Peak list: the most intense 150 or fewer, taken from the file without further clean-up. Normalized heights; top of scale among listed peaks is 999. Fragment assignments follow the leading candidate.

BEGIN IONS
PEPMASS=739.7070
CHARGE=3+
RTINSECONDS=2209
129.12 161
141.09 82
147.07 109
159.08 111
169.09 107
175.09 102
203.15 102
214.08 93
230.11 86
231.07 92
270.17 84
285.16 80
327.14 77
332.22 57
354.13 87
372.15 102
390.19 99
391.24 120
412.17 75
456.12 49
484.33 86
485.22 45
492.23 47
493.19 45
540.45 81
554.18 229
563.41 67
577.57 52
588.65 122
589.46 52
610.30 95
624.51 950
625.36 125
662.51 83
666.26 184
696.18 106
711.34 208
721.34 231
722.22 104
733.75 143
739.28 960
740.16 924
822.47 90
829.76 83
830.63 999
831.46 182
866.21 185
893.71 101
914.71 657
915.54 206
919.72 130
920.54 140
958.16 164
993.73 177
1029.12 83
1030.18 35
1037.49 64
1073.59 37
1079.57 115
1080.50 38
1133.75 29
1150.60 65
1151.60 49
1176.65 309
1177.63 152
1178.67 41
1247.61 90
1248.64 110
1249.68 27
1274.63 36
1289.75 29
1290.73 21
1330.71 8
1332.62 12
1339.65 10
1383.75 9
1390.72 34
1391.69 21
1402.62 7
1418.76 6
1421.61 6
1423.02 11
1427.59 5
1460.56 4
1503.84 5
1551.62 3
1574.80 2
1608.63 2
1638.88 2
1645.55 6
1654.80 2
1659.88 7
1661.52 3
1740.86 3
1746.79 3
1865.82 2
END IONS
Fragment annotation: {"175.09": "y1 +R", "666.26": "y5", "893.71": "y7 +NL", "1079.57": "y8 +W", "540.45": "y8++", "1176.65": "y9 +P", "1289.75": "y10 +L", "1390.72": "y11 +T", "696.18": "y11++", "1659.88": "y14 +PGD", "830.63": "y14++", "554.18": "y14+++", "866.21": "y15++ +A", "914.71": "y16++ +P", "610.30": "y16+++", "958.16": "y17++ +S", "993.73": "y18++ +A", "1037.49": "y19++ +S", "390.19": "b5", "214.08": "b3-H2O", "372.15": "b5-H2O", "285.16": "b4-H2O or y4++", "733.75": "precursor-H2O+++", "159.08": "imm(W)", "1080.50": "y8 isotope", "1177.63": "y9 isotope", "1290.73": "y10 isotope", "1391.69": "y11 isotope"}
Candidates:
1. SGSASPAPGDTLPWNLPKHER (very high, 99%)
Mods: none | Intensity explained: 39% | Precursor neutral mass: 2216.099 Da | Order not fixed by the main ion series: S1-G2, P8-D10, N15-L16, P17-E20

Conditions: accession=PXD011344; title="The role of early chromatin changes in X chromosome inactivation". The biological source of the sample is Mus musculus. Enzyme: trypsin. Spectra were recorded on Orbitrap Fusion using HCD fragmentation. Fragment tolerance: 0.5 m/z.